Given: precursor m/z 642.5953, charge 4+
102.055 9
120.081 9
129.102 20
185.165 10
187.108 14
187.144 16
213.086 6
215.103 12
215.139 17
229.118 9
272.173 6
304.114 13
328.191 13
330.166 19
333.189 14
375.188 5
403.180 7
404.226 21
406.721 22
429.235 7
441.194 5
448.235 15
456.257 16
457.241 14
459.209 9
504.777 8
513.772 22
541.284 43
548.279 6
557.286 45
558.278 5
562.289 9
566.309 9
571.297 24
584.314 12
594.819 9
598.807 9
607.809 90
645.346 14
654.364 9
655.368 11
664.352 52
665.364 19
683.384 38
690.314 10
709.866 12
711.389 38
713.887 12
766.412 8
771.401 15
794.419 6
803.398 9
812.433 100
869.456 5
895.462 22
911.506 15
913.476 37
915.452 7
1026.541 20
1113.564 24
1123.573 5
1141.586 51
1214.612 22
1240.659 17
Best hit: ELRNAVETLDVITSDVTGIHATGR (confidence 99%)
PTMs: none | Formula: C108H183N33O39 | Error: +6.6 ppm | Backbone bonds with an ion: 15 of 23 | Source protein: Uncharacterized protein (Amuc_0513, B2UNY1) | Order not shown by the fragments: E1-A5, L9-D10, V16-T17, T22-R24
Assigned peaks:
333.19  y3
404.23  y4
541.28  y5
654.36  y6
711.39  y7
911.51  y9
456.26  y9 2+
513.77  y10 2+
1113.56  y11
557.29  y11 2+
1214.61  y12
607.81  y12 2+
664.35  y13 2+
713.89  y14 2+
584.31  b5
683.38  b6
812.43  b7
406.72  b7 2+
913.48  b8
457.24  b8 2+
1141.59  b10
571.30  b10 2+
1240.66  b11
548.28  y11-H2O 2+
598.81  y12-H2O 2+
566.31  b5-H2O
794.42  b7-H2O
895.46  b8-H2O
448.24  b8-H2O 2+
504.78  b9-H2O 2+
1123.57  b10-H2O
562.29  b10-H2O 2+
869.46  b16-H2O 2+
102.06  a1
215.14  a2
187.11  int(DV-CO)
215.10  int(DV)
229.12  int(VE)
304.11  int(TSD)
330.17  int(VET)
403.18  int(TSDV)
429.24  int(TLDV)
459.21  int(ETLD)

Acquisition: The sample was obtained from Akkermansia muciniphila ATCC BAA-835. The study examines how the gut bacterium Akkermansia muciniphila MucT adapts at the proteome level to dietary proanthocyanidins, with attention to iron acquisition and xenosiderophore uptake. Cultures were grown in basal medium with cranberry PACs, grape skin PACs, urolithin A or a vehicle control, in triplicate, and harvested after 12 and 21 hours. Experimental condition: strain: MucT (ATCC BAA-835); material: cells; medium: basal medium; treatment: vehicle control; time: 12 h. The enzyme used for digestion was trypsin. Instrument and fragmentation method: Orbitrap Exploris 480, HCD.